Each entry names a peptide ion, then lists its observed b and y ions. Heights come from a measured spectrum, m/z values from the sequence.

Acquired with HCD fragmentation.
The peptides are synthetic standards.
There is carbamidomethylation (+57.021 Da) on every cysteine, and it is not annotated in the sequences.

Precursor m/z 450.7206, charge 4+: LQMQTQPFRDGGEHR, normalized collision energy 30
156.59	1	y2 2+
175.12	10	y1
242.15	19	b2
278.14	2	y5 2+
312.18	13	y2
357.51	6	y9 3+
373.19	3	b3
413.70	2	y7 2+
487.23	6	y8 2+
498.24	1	y4
501.25	3	b4
535.76	100	y9 2+
599.79	8	y10 2+
602.30	2	b5
650.31	31	y11 2+
670.29	3	y6
714.34	13	y12 2+
779.86	1	y13 2+

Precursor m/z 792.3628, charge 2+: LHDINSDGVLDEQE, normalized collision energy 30
148.06	18	y1
251.15	20	b2
276.12	44	y2
366.18	27	b3
405.16	6	y3
426.70	5	b8 2+
476.23	9	b9 2+
479.26	18	b4
520.19	7	y4
532.77	3	b10 2+
590.29	7	b11 2+
593.30	18	b5
633.27	10	y5
654.81	2	b12 2+
680.34	10	b6
789.36	2	y7
795.36	26	b7
852.38	41	b8
951.45	100	b9
1064.54	45	b10
1179.56	33	b11
1308.61	28	b12

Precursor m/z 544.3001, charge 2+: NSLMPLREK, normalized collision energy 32
147.11	4	y1
202.08	22	b2
276.16	1	y2
315.17	42	b3
321.70	8	y5 2+
387.22	5	y6 2+
432.26	2	y3
443.76	3	y7 2+
446.21	1	b4
487.28	5	y8 2+
543.26	1	b5
545.34	2	y4
642.39	100	y5
773.43	43	y6
812.44	1	b7
886.52	17	y7
941.49	1	b8
973.55	2	y8

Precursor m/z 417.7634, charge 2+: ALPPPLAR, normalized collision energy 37
175.12	19	y1
185.13	8	b2
228.65	22	y4 2+
246.16	6	y2
277.18	87	y5 2+
282.18	3	b3
325.70	13	y6 2+
359.24	9	y3
379.23	5	b4
456.29	100	y4
476.29	2	b5
553.35	84	y5
650.40	47	y6

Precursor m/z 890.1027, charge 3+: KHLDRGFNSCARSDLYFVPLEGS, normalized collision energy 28
106.05	8	y1
163.07	5	y2
292.11	13	y3
405.20	3	y4
502.25	92	y5
601.32	4	y6
822.89	18	b14 2+
879.43	6	b15 2+
960.96	23	b16 2+
1034.49	42	b17 2+
1084.03	100	b18 2+
1189.10	7	b20 2+
1253.62	3	b21 2+

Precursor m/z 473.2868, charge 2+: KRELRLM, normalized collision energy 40
150.06	79	y1
263.14	25	y2
285.20	15	b2
342.22	100	b5 2+
409.24	51	y6 2+
414.25	22	b3
532.33	52	y4
661.37	83	y5

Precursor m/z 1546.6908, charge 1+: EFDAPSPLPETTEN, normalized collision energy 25
463.18	3	b4
464.20	3	y4
647.27	2	b6
690.29	100	y6
803.38	2	y7
857.40	28	b8
900.43	60	y8
987.46	4	y9
1083.50	10	b10
1084.52	52	y10
1155.55	15	y11
1184.55	6	b11
1270.58	3	y12
1285.59	5	b12
1414.64	8	b13